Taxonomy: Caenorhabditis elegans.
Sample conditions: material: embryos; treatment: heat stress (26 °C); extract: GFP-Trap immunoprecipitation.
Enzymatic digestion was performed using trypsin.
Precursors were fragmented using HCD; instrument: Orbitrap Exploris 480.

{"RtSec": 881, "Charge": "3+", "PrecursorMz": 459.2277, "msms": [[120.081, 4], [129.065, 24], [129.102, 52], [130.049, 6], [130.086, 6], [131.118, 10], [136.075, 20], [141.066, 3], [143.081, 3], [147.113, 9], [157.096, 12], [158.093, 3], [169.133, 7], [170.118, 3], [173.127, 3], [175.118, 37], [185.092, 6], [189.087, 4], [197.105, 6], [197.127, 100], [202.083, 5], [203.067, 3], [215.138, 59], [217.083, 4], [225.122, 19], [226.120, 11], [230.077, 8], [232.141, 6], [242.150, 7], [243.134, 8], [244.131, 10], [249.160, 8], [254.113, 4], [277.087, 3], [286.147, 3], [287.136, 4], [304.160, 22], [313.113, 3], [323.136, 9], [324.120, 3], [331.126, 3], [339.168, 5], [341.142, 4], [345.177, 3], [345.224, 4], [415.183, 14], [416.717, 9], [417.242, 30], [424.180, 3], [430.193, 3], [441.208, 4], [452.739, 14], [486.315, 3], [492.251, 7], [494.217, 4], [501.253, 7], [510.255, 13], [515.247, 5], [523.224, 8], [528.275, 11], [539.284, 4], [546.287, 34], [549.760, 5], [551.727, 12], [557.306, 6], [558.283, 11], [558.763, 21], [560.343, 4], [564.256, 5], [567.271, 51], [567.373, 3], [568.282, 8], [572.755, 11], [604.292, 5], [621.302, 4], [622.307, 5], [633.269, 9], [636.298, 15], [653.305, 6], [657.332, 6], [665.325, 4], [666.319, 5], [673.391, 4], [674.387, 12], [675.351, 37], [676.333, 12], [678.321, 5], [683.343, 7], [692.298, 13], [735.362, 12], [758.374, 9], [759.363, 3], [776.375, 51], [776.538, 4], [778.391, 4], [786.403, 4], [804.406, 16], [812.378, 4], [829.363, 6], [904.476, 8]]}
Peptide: EINDKTEEIER
P(correct): 99%
Runners-up: none in contention
Modified residues: none | Calculated mass: 1374.6627 Da | Precursor error: -1.0 ppm | Matched intensity: 38% | Backbone bonds with an ion: 8 of 10 | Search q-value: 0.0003 | Protein match: EEA1 (eea-1, G5ED80) | Residues: 1004-1014 | Observed mass: 1374.661 Da
Peak labels:
175.118 y(1)
304.160 y(2)
417.242 y(3)
546.287 y(4)
776.375 y(6)
904.476 y(7)
452.739 y(7)++
510.255 y(8)++
567.271 y(9)++
243.134 b(2)
158.093 y(1)-NH3
286.147 y(2)-H2O
287.136 y(2)-NH3
528.275 y(4)-H2O
758.374 y(6)-H2O
501.253 y(8)-H2O++
558.763 y(9)-NH3++
225.122 b(2)-H2O
339.168 b(3)-H2O
683.343 b(6)-H2O
812.378 b(7)-H2O
215.138 a(2)
345.177 int. DKT